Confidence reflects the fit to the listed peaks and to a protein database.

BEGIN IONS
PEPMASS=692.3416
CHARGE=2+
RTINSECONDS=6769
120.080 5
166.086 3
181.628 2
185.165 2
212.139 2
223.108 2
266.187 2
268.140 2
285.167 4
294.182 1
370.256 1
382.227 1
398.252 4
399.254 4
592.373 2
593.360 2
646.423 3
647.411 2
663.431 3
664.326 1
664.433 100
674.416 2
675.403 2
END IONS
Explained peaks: 166.09 -> y1 +F | 223.11 -> y2 +G | 185.17 -> a2 | 120.08 -> Imm-F
Ranking:
1. IVLDSDNSLFGGF: 60%

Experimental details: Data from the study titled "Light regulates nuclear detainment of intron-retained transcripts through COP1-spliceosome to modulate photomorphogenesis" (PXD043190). The sample was obtained from Arabidopsis thaliana. Sample conditions: genotype: DCS2 overexpression (YFP tag); treatment: immunoprecipitation bait DCS2 (YFP tag). For digestion, trypsin was used. The measurements used Orbitrap Fusion as the mass spectrometer and HCD for fragmentation.